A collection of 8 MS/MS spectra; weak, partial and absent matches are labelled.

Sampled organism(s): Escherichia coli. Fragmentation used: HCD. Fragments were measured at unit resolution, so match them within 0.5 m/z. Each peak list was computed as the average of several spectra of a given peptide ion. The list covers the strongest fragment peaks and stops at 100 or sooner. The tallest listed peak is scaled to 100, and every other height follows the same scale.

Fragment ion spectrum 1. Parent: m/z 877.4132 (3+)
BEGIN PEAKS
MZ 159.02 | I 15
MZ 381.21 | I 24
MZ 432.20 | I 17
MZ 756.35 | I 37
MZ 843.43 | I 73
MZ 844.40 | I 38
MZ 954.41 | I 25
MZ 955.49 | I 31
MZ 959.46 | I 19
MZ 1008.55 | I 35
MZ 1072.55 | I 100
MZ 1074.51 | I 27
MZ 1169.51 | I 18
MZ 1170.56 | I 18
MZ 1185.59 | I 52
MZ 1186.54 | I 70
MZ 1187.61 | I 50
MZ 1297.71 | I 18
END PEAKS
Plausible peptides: {"DAN(deam)GINSNATSASLQLTQSIFDM(ox)SK": "tentative", "DANGINSN(deam)ATSASLQLTQSIFDM(ox)SK": "speculative", "DANGIN(deam)SNATSASLQLTQSIFDM(ox)SK": "speculative"}
The peaks do not settle the modification site.
Fragment assignments (top candidate):
mz,ion
159.02,a2
381.21,y3
756.35,y6
843.43,y7
844.40,y7 M+1
954.41,y8-NH3
959.46,b10
1072.55,y9
1185.59,y10
1186.54,b13-H2O
1187.61,b13-H2O M+1

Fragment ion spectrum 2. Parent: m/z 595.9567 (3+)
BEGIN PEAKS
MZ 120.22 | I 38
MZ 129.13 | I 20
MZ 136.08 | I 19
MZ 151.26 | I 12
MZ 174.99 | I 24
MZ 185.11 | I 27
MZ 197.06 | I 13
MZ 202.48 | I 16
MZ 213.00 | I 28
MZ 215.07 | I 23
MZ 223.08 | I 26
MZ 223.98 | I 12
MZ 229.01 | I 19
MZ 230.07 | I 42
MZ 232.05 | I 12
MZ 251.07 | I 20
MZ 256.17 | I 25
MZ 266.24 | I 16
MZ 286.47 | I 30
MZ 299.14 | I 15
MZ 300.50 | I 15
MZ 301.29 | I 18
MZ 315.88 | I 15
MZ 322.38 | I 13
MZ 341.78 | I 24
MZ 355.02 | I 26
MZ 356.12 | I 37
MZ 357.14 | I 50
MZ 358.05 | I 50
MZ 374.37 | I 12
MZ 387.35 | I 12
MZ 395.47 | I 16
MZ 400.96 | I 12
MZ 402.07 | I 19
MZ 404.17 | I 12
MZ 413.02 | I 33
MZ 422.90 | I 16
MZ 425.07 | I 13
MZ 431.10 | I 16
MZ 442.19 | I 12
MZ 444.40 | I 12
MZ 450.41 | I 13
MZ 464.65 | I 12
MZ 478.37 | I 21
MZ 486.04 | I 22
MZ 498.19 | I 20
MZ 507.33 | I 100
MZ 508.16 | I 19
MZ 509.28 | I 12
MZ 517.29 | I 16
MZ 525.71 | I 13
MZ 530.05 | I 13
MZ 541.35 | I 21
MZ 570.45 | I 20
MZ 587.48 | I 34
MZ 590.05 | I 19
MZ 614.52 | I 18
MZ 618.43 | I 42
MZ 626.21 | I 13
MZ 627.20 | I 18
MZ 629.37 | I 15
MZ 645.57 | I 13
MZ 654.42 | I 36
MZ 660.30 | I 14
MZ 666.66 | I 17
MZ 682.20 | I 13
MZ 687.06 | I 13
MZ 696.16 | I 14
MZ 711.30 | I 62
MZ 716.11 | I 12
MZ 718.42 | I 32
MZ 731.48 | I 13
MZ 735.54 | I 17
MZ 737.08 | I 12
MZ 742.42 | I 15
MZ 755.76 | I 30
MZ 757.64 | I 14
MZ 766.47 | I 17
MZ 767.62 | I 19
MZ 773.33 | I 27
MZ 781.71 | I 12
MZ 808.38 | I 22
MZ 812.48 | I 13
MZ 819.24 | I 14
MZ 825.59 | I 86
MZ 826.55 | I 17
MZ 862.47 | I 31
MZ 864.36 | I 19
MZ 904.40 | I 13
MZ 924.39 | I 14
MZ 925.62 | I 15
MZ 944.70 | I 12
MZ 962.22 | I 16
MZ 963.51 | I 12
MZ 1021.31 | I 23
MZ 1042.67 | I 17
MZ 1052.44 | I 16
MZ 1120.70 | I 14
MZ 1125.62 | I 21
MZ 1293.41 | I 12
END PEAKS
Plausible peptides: {"N(deam)NVESVFAVNGFGFAGR": "tentative", "NN(deam)VESVFAVNGFGFAGR": "tentative"}
The peaks do not settle the modification site.
Fragment assignments (top candidate):
mz,ion
120.22,imm(F)
174.99,y1
230.07,b2
232.05,y2
301.29,a3
356.12,y7^2+
413.02,y8^2+
450.41,y4
507.33,y5
508.16,y5 M+1
654.42,y6
711.30,y7
742.42,b14^2+
773.33,b7-H2O
825.59,y8
826.55,y8 M+1
862.47,b8
924.39,y9

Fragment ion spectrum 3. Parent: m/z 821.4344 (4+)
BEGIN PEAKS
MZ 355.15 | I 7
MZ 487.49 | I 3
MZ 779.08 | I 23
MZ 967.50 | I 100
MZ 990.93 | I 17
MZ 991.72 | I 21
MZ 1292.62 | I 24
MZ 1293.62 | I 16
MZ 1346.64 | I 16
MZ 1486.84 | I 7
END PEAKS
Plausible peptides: {"LQAAPEEDLRPTL(+6)TGKPLSEEVQEVLEER": "tentative"}
Fragment assignments:
mz,ion
779.08,y13^2+
967.50,b9
990.93,y26^3+
1346.64,y11

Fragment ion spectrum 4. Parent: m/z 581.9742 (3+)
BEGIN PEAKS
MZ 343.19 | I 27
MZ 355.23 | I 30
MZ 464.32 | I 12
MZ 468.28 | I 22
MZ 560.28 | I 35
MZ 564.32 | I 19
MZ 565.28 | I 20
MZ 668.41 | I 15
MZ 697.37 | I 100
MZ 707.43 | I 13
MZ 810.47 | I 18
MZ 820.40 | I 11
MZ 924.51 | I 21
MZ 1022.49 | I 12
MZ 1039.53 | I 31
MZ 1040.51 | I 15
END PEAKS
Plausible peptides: {"FLPSFIDNIDNL(+6)MAK": "good"}
Fragment assignments:
mz,ion
468.28,y4
564.32,y5-H2O or a5
565.28,y5-NH3
697.37,y6
810.47,y7
820.40,b7
924.51,y8
1022.49,y9-NH3
1039.53,y9
1040.51,y9 M+1

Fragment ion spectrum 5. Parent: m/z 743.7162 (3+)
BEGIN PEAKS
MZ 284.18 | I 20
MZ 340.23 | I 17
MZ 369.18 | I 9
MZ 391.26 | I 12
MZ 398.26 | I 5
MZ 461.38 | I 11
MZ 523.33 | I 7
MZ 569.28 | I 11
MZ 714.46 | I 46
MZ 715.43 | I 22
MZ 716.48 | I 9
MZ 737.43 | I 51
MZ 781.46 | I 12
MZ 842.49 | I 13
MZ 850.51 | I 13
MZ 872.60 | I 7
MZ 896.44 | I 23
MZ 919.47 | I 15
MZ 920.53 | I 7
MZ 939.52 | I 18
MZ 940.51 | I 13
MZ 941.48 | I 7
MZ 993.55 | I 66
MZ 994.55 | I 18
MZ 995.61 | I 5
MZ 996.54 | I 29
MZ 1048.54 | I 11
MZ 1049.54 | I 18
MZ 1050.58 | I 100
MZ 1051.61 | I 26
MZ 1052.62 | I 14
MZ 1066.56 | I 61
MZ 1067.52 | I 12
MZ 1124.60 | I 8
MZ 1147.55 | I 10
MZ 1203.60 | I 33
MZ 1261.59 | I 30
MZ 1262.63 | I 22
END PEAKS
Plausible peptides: {"ISHGQVDLSELGPN(deam)ADEL(+6)LSK": "good"}
Fragment assignments:
mz,ion
369.18,b7^2+
391.26,y7^2+
523.33,b5
737.43,b7
781.46,y7
850.51,b8
896.44,y8
919.47,b9-H2O
993.55,y9
994.55,y9 M+1
1048.54,b10-H2O
1049.54,y20-H2O^2+ or b10-NH3
1050.58,y10
1051.61,y10 M+1
1066.56,b10
1067.52,b10 M+1

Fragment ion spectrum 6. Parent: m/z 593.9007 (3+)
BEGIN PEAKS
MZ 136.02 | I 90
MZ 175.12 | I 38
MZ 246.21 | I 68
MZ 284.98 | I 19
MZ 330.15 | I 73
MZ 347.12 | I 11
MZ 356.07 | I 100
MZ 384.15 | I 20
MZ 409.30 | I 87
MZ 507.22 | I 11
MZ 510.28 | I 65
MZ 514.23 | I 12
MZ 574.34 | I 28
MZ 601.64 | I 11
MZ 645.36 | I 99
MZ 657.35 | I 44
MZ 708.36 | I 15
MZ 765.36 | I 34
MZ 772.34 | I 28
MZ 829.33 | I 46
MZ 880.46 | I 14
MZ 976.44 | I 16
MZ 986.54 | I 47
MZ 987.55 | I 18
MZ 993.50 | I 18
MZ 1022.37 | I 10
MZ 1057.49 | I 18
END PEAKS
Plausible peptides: {"GN(deam)GENSYGGNGDM(ox)TYAR": "fair", "GNGEN(deam)SYGGNGDM(ox)TYAR": "speculative", "GNGENSYGGN(deam)GDM(ox)TYAR": "speculative"}
The peaks do not settle the modification site.
Fragment assignments (top candidate):
mz,ion
136.02,imm(Y)
175.12,y1
246.21,y2
409.30,y3
510.28,y4
657.35,y5
772.34,y6
829.33,y7
1057.49,y10

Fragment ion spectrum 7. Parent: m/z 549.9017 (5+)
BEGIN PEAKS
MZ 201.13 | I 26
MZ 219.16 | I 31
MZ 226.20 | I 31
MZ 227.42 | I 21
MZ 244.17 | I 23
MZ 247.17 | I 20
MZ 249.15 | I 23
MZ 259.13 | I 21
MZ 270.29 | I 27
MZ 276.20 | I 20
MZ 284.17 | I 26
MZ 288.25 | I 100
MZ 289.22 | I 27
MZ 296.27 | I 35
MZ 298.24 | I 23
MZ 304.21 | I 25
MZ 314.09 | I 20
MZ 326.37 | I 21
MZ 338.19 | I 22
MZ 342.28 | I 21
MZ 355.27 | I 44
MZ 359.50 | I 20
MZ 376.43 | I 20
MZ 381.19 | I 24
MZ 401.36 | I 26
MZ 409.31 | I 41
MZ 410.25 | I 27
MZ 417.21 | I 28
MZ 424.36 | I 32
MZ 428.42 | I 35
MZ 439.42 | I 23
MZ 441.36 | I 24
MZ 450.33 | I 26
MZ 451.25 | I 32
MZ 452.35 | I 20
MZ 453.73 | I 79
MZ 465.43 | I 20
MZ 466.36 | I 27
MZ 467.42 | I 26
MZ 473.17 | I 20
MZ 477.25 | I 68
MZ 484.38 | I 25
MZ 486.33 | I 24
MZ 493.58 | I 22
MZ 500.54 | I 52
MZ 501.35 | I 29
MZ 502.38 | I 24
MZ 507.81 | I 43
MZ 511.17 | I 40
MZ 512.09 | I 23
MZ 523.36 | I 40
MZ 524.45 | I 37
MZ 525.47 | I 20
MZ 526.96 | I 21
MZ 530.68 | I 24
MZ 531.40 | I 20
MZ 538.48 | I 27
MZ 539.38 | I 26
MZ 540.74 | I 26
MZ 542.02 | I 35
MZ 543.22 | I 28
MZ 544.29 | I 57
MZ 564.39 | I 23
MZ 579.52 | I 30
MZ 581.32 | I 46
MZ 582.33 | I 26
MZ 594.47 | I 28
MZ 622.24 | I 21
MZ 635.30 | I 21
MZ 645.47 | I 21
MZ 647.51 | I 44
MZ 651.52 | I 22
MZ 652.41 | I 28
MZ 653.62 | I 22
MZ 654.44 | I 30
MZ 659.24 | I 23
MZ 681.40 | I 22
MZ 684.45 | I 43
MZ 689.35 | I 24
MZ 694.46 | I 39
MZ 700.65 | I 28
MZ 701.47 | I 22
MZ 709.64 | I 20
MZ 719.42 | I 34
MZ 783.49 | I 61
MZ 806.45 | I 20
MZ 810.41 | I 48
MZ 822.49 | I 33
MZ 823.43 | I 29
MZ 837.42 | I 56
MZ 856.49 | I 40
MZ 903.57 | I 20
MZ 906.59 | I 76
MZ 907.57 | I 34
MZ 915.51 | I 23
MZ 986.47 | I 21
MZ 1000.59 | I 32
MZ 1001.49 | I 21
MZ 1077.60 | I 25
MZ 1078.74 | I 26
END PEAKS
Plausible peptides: {"FVGINQAGQVALLQTQGNPDGHVILR": "firm"}
Fragment assignments:
mz,ion
219.16,a2
247.17,b2
270.29,y2-H2O
276.20,a3
288.25,y2
304.21,b3
401.36,y3
417.21,b4
500.54,y4
531.40,b5
694.46,y6
906.59,y8
907.57,y8 M+1
915.51,b9
1077.60,y10

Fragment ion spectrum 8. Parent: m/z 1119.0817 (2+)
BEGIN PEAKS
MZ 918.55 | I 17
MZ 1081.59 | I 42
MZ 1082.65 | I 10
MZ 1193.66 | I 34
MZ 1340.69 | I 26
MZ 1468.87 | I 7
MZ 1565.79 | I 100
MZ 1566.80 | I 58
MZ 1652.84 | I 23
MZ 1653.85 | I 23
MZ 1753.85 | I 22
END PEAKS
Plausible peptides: {"QLLETSPQFIYQAQSGLTGR": "good"}
Fragment assignments:
mz,ion
1193.66,y11
1340.69,y12
1468.87,y13
1565.79,y14
1566.80,y14 M+1
1652.84,y15
1653.85,y15 M+1
1753.85,y16